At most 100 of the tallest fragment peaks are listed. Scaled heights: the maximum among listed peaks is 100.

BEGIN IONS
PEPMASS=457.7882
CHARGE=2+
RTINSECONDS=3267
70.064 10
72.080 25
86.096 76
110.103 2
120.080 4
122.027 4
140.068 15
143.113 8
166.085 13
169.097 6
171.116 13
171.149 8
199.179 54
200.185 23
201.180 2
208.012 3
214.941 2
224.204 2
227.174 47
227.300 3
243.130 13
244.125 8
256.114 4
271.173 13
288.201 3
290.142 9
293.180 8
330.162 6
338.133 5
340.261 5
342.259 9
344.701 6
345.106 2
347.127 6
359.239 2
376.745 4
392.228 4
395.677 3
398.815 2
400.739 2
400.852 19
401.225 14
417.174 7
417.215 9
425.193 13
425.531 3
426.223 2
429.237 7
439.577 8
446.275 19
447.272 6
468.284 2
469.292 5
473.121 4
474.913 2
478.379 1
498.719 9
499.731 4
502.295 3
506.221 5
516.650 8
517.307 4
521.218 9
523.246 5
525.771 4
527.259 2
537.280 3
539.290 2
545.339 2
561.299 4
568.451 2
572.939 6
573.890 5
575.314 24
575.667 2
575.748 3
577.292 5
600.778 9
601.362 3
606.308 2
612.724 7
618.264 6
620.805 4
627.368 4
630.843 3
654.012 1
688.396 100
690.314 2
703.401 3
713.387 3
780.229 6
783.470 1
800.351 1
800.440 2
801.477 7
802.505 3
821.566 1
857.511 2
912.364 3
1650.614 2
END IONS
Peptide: ILLESAIR (toss-up); else ILIESAIR (toss-up)
Matched peaks (best match): 86.096: immonium L/I | 199.179: a2 | 227.174: b2 | 271.173: y2-NH3 | 288.201: y2 | 330.162: LES internal | 340.261: b3 | 344.701: y6²⁺ | 359.239: y3 | 446.275: y4 | 575.314: y5 | 627.368: b6 | 688.396: y6 | 783.470: y7-H2O | 801.477: y7

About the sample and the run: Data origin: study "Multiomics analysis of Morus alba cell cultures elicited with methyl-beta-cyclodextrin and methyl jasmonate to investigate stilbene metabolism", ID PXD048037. Derived from Morus alba. Sample conditions: material: suspension culture cells; extract: total protein, phenol extraction, tryptic digest. Digestion protease: trypsin. Instrument: 6550 iFunnel Q-TOF LC/MS; fragmentation: CID.